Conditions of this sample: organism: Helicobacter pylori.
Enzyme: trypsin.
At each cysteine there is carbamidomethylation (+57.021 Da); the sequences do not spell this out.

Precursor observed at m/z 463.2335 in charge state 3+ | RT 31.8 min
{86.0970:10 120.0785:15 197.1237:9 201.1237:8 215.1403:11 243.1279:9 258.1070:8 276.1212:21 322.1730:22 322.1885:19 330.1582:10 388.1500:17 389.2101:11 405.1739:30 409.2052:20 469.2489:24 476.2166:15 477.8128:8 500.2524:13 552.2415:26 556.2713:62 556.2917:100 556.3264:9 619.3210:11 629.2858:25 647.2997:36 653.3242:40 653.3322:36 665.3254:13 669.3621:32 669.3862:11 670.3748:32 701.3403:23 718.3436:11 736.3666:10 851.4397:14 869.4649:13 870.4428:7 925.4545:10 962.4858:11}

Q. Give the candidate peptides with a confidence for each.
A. EIFEEALSFFR, near certain, 99%

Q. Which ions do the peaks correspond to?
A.
  322.1885 y2
  469.2489 y3
  556.2917 y4
  669.3621 y5
  869.4649 y7
  851.4397 y7-H2O
  215.1403 a2
  86.0970 imm L/I
  120.0785 imm F

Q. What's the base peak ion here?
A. m/z 556.2917 represents y4, namely the last 4 residues (SFFR), charge 1+.

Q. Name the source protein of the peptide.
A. Tetratricopeptide repeat protein (AA977_05175, A0A1A9HFL1, Helicobacter pylori), residues 226 to 236.